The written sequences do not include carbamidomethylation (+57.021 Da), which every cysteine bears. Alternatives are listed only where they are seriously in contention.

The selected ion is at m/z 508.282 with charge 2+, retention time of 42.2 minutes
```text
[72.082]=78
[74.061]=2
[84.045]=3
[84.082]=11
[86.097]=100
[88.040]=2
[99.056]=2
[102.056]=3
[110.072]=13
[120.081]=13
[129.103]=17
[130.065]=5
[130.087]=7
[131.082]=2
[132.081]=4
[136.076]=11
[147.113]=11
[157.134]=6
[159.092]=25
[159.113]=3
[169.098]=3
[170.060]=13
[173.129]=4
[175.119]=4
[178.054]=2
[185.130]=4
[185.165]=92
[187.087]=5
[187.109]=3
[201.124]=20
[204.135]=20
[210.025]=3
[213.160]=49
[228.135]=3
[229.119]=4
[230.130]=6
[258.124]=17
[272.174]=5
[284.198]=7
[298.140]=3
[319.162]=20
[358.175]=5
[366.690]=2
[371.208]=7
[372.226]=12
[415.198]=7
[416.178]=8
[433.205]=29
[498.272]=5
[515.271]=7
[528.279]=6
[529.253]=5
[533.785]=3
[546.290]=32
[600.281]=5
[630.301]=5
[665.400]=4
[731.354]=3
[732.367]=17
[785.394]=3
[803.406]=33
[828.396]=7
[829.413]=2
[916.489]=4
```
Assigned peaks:
72.082: imm. V
84.082: imm. K-NH3
86.097: imm. L/I
88.040: imm. D
129.103: y1-H2O
130.087: y1-NH3
147.113: y1
157.134: LA-CO internal
159.092: imm. W
185.130: LA internal
185.165: a2
187.109: y2-NH3
204.135: y2
213.160: b2
228.135: LN internal
230.130: AW-CO internal
258.124: AW internal
284.198: b3
319.162: y3
358.175: y6-NH3^2
366.690: y6^2
371.208: LAW internal
415.198: y4-H2O
416.178: y4-NH3
433.205: y4
528.279: y5-H2O
546.290: y5
732.367: y6
785.394: y7-H2O
803.406: y7
916.489: y8
Candidate peptides:
- VLAWLNDGK - near certain, 99%
Modified residues: none; Molecular formula: C47H74N12O13; Share of listed intensity explained: 77%; Bond coverage: 8 of 8; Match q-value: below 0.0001; Protein match: Obg-like ATPase homolog (FUG_LOCUS477358, A0A4E9EI42); Location: 200-208; Residues the ladder does not order: none

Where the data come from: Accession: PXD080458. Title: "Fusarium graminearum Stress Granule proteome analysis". The material is from Fusarium graminearum. Sample conditions: extract: stress granule-enriched fraction. The protease used was trypsin. Data acquired on Q Exactive.